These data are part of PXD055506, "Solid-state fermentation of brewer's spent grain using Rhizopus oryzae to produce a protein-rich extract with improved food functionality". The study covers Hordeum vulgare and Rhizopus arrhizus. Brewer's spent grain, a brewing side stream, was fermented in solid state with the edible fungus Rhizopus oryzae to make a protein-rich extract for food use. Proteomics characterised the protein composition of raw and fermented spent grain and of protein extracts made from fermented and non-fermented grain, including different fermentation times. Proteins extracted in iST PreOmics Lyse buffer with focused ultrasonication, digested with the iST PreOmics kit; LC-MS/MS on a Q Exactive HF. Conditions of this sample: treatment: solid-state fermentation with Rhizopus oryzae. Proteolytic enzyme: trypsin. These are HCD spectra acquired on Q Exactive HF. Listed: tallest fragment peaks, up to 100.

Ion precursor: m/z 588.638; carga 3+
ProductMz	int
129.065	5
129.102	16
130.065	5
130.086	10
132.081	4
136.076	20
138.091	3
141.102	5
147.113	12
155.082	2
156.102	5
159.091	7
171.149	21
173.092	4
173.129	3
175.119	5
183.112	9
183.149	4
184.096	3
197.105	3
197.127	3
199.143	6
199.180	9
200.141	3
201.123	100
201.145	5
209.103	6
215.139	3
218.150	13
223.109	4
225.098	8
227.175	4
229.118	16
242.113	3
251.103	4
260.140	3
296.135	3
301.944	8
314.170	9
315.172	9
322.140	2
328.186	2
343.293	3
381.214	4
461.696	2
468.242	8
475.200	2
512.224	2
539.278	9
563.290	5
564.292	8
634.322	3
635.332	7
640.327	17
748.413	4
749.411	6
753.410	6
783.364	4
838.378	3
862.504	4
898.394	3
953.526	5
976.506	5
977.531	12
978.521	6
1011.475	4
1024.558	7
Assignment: DLTWSHASLITASYAK
Match confidence: confident
Other possibilities: nothing close
PTMs: none
Calculated mass: 1762.8890 Da
Matched intensity: 60%
Cleavages seen: 11 of 15
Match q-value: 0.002
Neutral mass: 1762.892 Da
Residues whose order the peaks leave open: D1-L2, T3-H6
Assignments: 129.10 is y1-18, 130.09 is y1-17, 136.08 is imm(Y), 147.11 is y1, 155.08 is int. TA-18, 159.09 is imm(W), 173.09 is int. TA, 197.13 is int. LT-18, 199.18 is int. LI-28, 201.12 is a2, 209.10 is int. HA, 215.14 is int. LT, 218.15 is y2, 225.10 is int. SH, 227.18 is int. LI, 229.12 is b2, 251.10 is int. SY, 296.14 is int. SHA, 322.14 is int. ASY, 381.21 is y3, 468.24 is y4, 512.22 is int. TWSH, 539.28 is y5, 640.33 is y6, 753.41 is y7, 898.39 is b8, 953.53 is y9, 1011.48 is b9, 1024.56 is y10